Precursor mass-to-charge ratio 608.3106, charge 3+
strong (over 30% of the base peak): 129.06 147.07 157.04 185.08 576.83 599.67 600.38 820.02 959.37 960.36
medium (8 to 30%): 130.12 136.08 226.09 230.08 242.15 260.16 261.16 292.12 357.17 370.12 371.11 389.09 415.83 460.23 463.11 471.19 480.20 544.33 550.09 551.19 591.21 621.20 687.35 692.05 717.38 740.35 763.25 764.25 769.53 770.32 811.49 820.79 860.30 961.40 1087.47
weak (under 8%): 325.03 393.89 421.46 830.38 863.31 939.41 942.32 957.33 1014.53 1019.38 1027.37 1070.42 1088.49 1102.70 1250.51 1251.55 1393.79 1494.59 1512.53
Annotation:
147.07 y1 +K
261.16 y2 +N
463.11 y4 +SD
550.09 y5 +S
621.20 y6 +A
763.25 y8 +AA
959.37 y10 +PV
480.20 y10++
1087.47 y11 +K
544.33 y11++
1250.51 y12 +Y
769.53 y15++ +GTE
820.02 y16++ +T
185.08 b2 +AL
129.06 y1-H2O
942.32 y10-NH3
471.19 y10-H2O++
1070.42 y11-NH3
325.03 b4-H2O
157.04 a2
136.08 imm. Y
764.25 y8 isotope
1088.49 y11 isotope
1251.55 y12 isotope
Likeliest peptide: ALTGTEYKPVAAASSDNK [firm]
PTMs: none; Elemental formula: C78H127N21O29; Share of listed intensity explained: 49%; Bond coverage: 11 of 17; Measured neutral mass: 1821.910 Da; Residues whose order the peaks leave open: A1-L2, G4-E6, P9-V10, S15-D16

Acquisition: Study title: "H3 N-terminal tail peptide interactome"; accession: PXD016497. The sample under study is from Xenopus laevis. The sample: material: egg extract; extract: biotinylated H3.3 N-terminal tail peptide pull-down, streptavidin beads. Proteins were digested with trypsin. Tandem mass spectra were obtained on Orbitrap Fusion by means of HCD fragmentation. Fragment m/z values are accurate only to about 0.5.